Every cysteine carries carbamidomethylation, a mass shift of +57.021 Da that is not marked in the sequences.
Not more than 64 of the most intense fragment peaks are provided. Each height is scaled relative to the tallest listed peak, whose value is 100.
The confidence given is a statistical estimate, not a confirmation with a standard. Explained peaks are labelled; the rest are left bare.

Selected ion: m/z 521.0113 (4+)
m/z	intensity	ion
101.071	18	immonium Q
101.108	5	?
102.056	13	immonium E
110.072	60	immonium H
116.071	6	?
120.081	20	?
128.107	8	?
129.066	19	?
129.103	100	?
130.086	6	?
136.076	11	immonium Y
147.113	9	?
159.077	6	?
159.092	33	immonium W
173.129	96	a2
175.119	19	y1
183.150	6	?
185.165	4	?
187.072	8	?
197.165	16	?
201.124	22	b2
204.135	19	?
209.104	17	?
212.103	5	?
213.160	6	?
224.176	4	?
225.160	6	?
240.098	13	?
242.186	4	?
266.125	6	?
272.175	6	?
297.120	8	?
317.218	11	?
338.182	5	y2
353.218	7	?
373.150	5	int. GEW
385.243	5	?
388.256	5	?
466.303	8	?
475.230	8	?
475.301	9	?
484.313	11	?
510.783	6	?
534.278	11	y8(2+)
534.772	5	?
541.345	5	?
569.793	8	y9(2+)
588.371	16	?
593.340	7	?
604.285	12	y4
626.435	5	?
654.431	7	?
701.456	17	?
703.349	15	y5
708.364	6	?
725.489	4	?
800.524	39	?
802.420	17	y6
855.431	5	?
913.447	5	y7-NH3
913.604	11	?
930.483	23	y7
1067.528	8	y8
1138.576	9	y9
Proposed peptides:
* TVEQGEWIAHQVVEHYR: 99%
Molecular formula: C93H137N27O28
Bonds covered: 9 of 16
Order not shown by the fragments: T1-V2, E3-I8, E14-H15

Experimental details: Taxon: Neurospora crassa. Sample conditions: strain: FGSC 2489; genotype: wild type; medium: Vogel's salts, pre-grown on 2% sucrose; treatment: D-galacturonic acid + L-rhamnose; dose: 1 mM each; time: 2 minute. Protein digestion was performed with trypsin. Data acquired on Q Exactive.